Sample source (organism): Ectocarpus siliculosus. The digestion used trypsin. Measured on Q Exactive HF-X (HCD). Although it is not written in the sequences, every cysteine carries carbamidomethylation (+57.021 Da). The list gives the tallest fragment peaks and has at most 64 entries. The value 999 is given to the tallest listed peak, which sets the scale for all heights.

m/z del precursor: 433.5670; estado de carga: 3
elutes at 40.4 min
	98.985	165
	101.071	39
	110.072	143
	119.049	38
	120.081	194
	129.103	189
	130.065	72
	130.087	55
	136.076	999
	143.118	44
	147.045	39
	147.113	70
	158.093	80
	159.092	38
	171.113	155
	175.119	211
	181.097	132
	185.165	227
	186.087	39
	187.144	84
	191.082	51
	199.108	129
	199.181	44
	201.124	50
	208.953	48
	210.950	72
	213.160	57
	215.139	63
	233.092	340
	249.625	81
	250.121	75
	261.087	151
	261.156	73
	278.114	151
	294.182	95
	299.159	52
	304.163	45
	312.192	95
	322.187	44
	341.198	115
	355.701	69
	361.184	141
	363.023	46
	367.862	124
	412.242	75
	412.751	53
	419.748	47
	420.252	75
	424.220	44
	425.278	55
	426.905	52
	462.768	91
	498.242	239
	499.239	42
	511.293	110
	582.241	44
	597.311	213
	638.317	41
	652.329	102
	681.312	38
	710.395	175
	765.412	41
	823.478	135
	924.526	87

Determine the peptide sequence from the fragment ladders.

Charge 3+ and m/z 433.5670 put the neutral mass of the precursor at 1297.679 Da.

The y ions, taken from the C-terminus, build up from water plus a proton (19.018):
y1 175.119: +156.101 = R
y2 304.163: +129.044 = E
y3 361.184: +57.021 = G
y4 498.242: +137.058 = H
y5 597.311: +99.069 = V
y6 710.395: +113.084 = L/I
y7 823.478: +113.083 = L/I
y8 924.526: +101.048 = T
The gap from the last y ion to the whole peptide (MH+) is 374.16, which corresponds to a stretch of undetermined residues

Putting the steps together: <374.16>TLLVHGER. This is not a full sequence. Any L could be I.

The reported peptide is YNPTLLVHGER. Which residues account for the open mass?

374.16 Da is YNP, whose residues add up to 374.159.
Calculated mass 1297.678 Da; observed 1297.679 Da.

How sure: high
Fragment ions: {"110.072": "imm(H)", "136.076": "imm(Y)", "158.093": "y1-NH3", "171.113": "PT-CO internal", "175.119": "y1", "181.097": "y3++", "185.165": "LV-CO internal", "187.144": "TL-CO internal", "199.108": "PT internal", "213.160": "LV internal", "215.139": "TL internal", "249.625": "y4++", "250.121": "a2", "261.087": "b2-NH3", "278.114": "b2", "294.182": "PTL-H2O internal", "299.159": "y5++", "304.163": "y2", "312.192": "PTL internal", "341.198": "y9+++", "355.701": "y6++", "361.184": "y3", "412.242": "y7++", "425.278": "PTLL internal", "462.768": "y8++", "498.242": "y4", "511.293": "y9++", "597.311": "y5", "710.395": "y6", "823.478": "y7", "924.526": "y8"}